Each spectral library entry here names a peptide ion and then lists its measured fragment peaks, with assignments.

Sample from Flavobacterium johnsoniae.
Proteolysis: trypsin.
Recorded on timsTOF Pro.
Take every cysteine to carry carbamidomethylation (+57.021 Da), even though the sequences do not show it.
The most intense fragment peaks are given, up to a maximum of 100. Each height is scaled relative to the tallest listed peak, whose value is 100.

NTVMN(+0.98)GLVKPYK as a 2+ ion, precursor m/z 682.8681
189.06 [4]  216.10 [11][b2]  238.12 [5]  239.12 [6]  297.15 [17][b3-H2O]
310.06 [3]  311.10 [7]  315.16 [7][b3]  316.17 [7]  341.18 [4]
344.21 [7]  347.14 [8]  359.18 [7]  379.19 [4]  385.21 [19][internal N(+0.98)GLV]
399.17 [6]  407.23 [38][y3]  423.13 [9]  429.22 [4]  432.16 [7]
451.28 [5]  458.20 [7]  473.23 [6]  485.23 [4]  488.26 [5]
490.58 [1]  498.18 [1]  516.24 [7]  517.26 [4]  525.78 [5][y9++]
526.28 [14]  533.27 [8]  535.33 [20][y4]  538.35 [5]  544.21 [4][b5-NH3]
545.28 [5]  546.29 [12]  561.23 [2][b5]  562.23 [11]  573.28 [6]
575.31 [7][y10++]  575.82 [9]  576.32 [12]  582.29 [5]  585.21 [6]
587.82 [6]  590.33 [7]  601.31 [5][b11-NH3++]  601.80 [9]  610.35 [5]
615.32 [3]  618.71 [2]  626.35 [5]  626.85 [6]  630.83 [5]
634.39 [18][y5]  635.32 [7]  644.35 [7]  645.35 [7]  657.33 [8]
664.36 [6]  666.35 [14]  670.32 [4]  673.86 [33][precursor-H2O++]  675.34 [9]
675.36 [12]  681.13 [2]  687.39 [4]  712.36 [3]  713.34 [5][b7-H2O]
731.35 [2][b7]  742.40 [3]  743.41 [5]  747.48 [2][y6]  748.47 [9]
776.36 [4]  804.51 [24][y7]  805.48 [5]  812.41 [3][b8-H2O]  813.38 [4][b8-NH3]
831.40 [4]  856.46 [4]  856.49 [4]  864.39 [3]  919.52 [81][y8]
921.50 [4]  922.25 [3]  958.49 [4][b9]  984.55 [3]  1034.57 [5]
1050.57 [74][y9]  1051.10 [2]  1052.54 [3]  1114.58 [4]  1149.60 [6]
1149.64 [22][y10]  1150.61 [6]  1219.58 [6]  1263.69 [6]  1364.72 [100][precursor]
How sure: 99%

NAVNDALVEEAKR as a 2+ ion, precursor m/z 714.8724
285.16 [55][b3]  286.15 [37]  286.63 [14]  295.14 [24]  374.24 [32][y3]
503.29 [35]  503.30 [30][y4]  514.23 [23][b5]  534.25 [9]  564.30 [26][y10-NH3++]
567.26 [20][b6-H2O]  568.32 [24]  569.23 [14]  572.81 [27][y10++]  585.27 [39][b6]
612.35 [25]  613.33 [25][y11-H2O++]  622.34 [53][y11++]  633.33 [18]  634.35 [15]
658.36 [19]  662.84 [40]  663.84 [25]  664.35 [26]  670.37 [15]
676.37 [18]  677.34 [23]  681.32 [14][b7-NH3]  698.35 [15][b7]  706.37 [61][precursor-NH3++]
713.18 [13]  716.88 [37]  717.56 [21]  731.40 [63][y6]  731.42 [8]
771.35 [21]  782.39 [24]  812.43 [18]  827.45 [14][y7-NH3]  844.49 [100][y7]
854.48 [7]  870.43 [24]  916.54 [28]  935.45 [16]  1032.54 [7]
1084.56 [15]  1128.60 [9]  1144.60 [71][y10]  1181.57 [19]  1185.68 [9]
1314.68 [8][y12]
How sure: 99%